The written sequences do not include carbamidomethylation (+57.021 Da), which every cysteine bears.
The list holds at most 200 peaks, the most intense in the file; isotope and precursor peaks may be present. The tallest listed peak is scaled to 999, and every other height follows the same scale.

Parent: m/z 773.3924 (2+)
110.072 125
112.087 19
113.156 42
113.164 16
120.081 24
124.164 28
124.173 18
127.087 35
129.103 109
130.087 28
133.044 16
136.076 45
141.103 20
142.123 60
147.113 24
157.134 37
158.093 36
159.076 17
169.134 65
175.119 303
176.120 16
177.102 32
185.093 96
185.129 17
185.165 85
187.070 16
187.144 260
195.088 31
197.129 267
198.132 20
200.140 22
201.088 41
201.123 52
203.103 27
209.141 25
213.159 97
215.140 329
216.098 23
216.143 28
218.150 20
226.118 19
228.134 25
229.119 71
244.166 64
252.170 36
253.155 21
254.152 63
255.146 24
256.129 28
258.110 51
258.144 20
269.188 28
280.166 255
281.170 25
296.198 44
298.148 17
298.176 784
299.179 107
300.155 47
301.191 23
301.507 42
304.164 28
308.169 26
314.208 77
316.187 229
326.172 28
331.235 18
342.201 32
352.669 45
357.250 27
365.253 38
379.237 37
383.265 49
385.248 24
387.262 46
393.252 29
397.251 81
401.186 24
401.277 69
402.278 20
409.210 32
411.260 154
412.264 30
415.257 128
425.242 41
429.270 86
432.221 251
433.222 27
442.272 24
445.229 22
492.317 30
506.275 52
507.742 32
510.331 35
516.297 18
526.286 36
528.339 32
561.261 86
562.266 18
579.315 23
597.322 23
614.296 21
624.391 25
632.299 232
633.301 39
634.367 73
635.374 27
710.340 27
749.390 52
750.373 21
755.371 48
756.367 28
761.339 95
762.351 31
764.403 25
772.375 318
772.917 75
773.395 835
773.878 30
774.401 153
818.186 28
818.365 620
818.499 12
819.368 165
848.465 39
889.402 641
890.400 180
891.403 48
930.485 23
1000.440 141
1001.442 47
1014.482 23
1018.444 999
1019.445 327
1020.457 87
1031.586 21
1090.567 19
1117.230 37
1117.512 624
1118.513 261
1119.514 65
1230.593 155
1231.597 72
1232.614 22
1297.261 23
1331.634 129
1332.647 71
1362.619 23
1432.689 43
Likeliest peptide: ITTLVEAGEAEGAER (99%)
Elemental formula: C64H108N18O26; Precursor error: +1.3 ppm; Explained intensity: 74%; Cleavages seen: 13 of 14; Protein match: Aldehyde dehydrogenase family protein (OGH68_22990, A0ABY6IAL4); Taxon: Streptomyces peucetius; Stretches of unproven order: G12-A13
Matched peaks: 112.087 is imm. R-NH3, 158.093 is y1-NH3, 159.076 is int. GE-CO, 175.119 is y1, 176.120 is y1 M+1, 185.093 is int. TT-H2O, 185.165 is int. LV-CO, 187.070 is int. GE, 187.144 is a2, 197.129 is b2-H2O, 198.132 is b2-H2O M+1, 201.088 is int. EA, 201.123 is int. VE-CO, 203.103 is int. TT, 213.159 is int. LV, 215.140 is b2, 216.143 is b2 M+1, 229.119 is int. VE, 258.110 is int. EAG, 296.198 is int. TLV-H2O, 298.176 is b3-H2O, 299.179 is b3-H2O M+1, 300.155 is int. VEA, 304.164 is y2, 314.208 is int. TLV, 316.187 is b3, 342.201 is int. LVE, 401.277 is a4, 402.278 is a4 M+1, 411.260 is b4-H2O, 412.264 is b4-H2O M+1, 415.257 is int. TTLV, 429.270 is b4, 432.221 is y4, 433.222 is y4 M+1, 510.331 is b5-H2O, 528.339 is b5, 561.261 is y5, 562.266 is y5 M+1, 614.296 is y6-H2O, 632.299 is y6, 633.301 is y6 M+1, 761.339 is y7, 773.395 is precursor 2+, 818.365 is y8, 819.368 is y8 M+1, 889.402 is y9, 890.400 is y9 M+1, 891.403 is y9 M+2, 1000.440 is y10-H2O, 1001.442 is y10-H2O M+1, 1018.444 is y10, 1019.445 is y10 M+1, 1020.457 is y10 M+2, 1117.512 is y11, 1118.513 is y11 M+1, 1119.514 is y11 M+2, 1230.593 is y12, 1231.597 is y12 M+1, 1331.634 is y13, 1332.647 is y13 M+1, 1432.689 is y14

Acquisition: Species of origin: Streptomyces peucetius subsp. caesius. For digestion, trypsin was used. The mass spectrometer used was Q Exactive HF, with HCD as the fragmentation method.